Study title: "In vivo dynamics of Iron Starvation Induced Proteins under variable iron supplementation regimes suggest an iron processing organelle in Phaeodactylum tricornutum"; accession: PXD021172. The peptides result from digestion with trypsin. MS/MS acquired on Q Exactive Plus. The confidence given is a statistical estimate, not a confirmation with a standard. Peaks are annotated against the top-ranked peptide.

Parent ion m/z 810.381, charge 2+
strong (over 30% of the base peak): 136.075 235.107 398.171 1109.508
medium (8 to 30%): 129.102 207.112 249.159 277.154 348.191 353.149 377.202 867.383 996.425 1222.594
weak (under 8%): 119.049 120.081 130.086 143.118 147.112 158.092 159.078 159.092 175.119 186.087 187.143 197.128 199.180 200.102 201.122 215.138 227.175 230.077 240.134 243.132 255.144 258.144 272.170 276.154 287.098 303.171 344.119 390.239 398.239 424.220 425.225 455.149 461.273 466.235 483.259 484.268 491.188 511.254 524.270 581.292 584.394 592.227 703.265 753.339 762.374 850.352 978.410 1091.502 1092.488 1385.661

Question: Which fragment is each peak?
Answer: 147.112 is y1 | 276.154 is y2 | 377.202 is y3 | 524.270 is y4 | 581.292 is y5 | 753.339 is y6 | 867.383 is y7 | 996.425 is y8 | 1109.508 is y9 | 1222.594 is y10 | 1385.661 is y11 | 235.107 is b2 | 398.171 is b3 | 511.254 is b4 | 129.102 is y1-H2O | 130.086 is y1-NH3 | 258.144 is y2-H2O | 850.352 is y7-NH3 | 978.410 is y8-H2O | 1091.502 is y9-H2O | 1092.488 is y9-NH3 | 207.112 is a2 | 483.259 is a4 | 199.180 is int(II-CO) | 215.138 is int(IE-CO) | 227.175 is int(II) | 230.077 is int(D(+57.02)G) | 243.132 is int(IE) | 249.159 is int(YI-CO) | 277.154 is int(YI) | 287.098 is int(ND(+57.02)) | 344.119 is int(ND(+57.02)G) | 348.191 is int(AYI) | 390.239 is int(YII) | 461.273 is int(AYII) | 491.188 is int(ND(+57.02)GF) | 120.081 is F immonium | 136.075 is Y immonium

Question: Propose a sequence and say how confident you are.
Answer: YAYIIEND(+57.02)GFTEK
Probability correct: 0.90